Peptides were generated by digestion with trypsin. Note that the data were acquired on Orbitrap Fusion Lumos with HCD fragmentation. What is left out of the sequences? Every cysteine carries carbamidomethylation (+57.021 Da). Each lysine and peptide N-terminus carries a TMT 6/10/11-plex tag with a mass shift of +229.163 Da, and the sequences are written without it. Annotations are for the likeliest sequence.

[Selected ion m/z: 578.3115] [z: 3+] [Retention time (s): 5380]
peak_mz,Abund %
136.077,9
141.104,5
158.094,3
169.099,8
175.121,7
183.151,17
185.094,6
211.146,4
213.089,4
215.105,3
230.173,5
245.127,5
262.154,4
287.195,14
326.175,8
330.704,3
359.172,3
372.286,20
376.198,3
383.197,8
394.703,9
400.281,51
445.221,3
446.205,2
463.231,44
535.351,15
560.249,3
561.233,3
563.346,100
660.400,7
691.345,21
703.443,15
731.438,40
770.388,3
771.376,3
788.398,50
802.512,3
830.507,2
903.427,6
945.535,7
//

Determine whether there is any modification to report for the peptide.
No.

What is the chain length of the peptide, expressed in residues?
The peptide is 14 residues long.

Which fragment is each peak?
imm(Y) 136.077 | internal PA-CO 141.104 | y1-NH3 158.094 | internal PA 169.099 | y1 175.121 | internal PL-CO 183.151 | internal DP-CO 185.094 | internal PL 211.146 | internal DP 213.089 | internal VD 215.105 | whole tag 230.173 | y2-NH3 245.127 | y2 262.154 | b1 287.195 | internal DPL 326.175 | y3-NH3 359.172 | a2 372.286 | y3 376.198 | internal PAVD 383.197 | y7²⁺ 394.703 | b2 400.281 | y4-H2O 445.221 | y4-NH3 446.205 | y4 463.231 | a3 535.351 | y5-H2O 560.249 | y5-NH3 561.233 | b3 563.346 | b4 660.400 | y6 691.345 | a5 703.443 | b5 731.438 | y7-H2O 770.388 | y7-NH3 771.376 | y7 788.398 | a6 802.512 | b6 830.507 | y8 903.427 | b7 945.535

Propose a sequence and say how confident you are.
1. GIYPAVDPLDSNSR	99%

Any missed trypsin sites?
Zero missed sites.

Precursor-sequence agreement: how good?
Error in ppm: +7.6 (calculated m/z 578.3071).

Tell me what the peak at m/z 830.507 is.
Peak at m/z 830.507, assigned b6: the first 6 residues (GIYPAV), charge 1+.